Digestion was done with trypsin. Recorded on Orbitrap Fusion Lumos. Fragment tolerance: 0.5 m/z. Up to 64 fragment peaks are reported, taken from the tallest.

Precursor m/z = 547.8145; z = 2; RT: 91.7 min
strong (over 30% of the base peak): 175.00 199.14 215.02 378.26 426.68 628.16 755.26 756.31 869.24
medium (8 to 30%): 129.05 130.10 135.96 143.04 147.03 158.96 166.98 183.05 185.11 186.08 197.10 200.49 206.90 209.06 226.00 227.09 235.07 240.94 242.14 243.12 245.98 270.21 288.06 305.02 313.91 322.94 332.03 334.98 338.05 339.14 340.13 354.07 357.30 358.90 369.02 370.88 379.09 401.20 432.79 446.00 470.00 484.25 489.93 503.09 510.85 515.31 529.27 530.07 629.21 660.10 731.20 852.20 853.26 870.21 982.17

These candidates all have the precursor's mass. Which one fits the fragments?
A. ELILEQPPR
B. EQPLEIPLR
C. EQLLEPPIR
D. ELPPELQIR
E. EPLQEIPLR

D, i.e. ELPPELQIR. Count of matched b and y ions: 6 for A, 4 for B, 5 for C, 9 for D and 7 for E.

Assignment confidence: fairly confident
Marked peaks: 175.00 [y1], 215.02 [a2], 243.12 [b2], 288.06 [y2], 340.13 [b3], 378.26 [y6^2+], 426.68 [y7^2+], 529.27 [y4], 755.26 [y6]